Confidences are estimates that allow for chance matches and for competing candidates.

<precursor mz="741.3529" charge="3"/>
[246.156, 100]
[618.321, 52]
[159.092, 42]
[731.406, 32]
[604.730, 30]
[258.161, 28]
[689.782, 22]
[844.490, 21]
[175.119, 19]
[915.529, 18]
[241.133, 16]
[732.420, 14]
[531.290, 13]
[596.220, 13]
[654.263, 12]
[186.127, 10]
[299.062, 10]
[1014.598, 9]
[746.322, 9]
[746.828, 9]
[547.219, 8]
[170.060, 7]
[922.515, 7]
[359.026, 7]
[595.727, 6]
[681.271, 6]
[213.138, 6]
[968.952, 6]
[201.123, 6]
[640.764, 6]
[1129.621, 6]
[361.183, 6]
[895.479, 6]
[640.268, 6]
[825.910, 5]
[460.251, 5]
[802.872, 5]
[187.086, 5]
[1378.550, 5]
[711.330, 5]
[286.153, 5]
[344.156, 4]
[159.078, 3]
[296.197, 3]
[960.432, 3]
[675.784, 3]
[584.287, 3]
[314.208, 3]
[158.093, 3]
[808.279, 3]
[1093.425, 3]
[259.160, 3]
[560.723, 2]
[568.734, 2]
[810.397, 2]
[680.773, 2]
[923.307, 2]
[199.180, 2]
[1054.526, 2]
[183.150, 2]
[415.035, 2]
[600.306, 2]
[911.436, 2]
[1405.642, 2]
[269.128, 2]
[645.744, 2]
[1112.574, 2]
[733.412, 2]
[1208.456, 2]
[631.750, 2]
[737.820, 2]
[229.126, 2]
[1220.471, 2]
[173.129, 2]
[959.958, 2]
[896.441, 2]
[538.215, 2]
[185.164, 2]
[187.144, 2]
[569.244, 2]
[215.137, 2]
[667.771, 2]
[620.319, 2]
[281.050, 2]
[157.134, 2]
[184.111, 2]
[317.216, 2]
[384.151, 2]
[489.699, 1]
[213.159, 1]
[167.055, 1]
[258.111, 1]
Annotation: 158.093 y1-NH3, 159.078 SA internal, 159.092 imm. W, 173.129 IS-CO internal, 175.119 y1, 201.123 IS internal, 246.156 y2, 258.161 a2, 286.153 b2, 296.197 LLS-H2O internal, 314.208 LLS internal, 344.156 y3-NH3, 361.183 y3, 384.151 DGNP internal, 460.251 y4, 531.290 y5, 600.306 y6-H2O, 618.321 y6, 731.406 y7, 825.910 y16++, 844.490 y8, 911.436 y18++, 915.529 y9, 960.432 y19-NH3++, 968.952 y19++, 1014.598 y10, 1093.425 b10, 1129.621 y11, 1208.456 b11, 1378.550 b13
Proposed sequence: WVDGNPISADDVALLSAVDAR with a calcium ion in place of two protons (+37.947 Da) (unlocalised) 0.90

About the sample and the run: The sample derives from Dreissena polymorpha. The protease used was trypsin. Instrument: Q Exactive HF.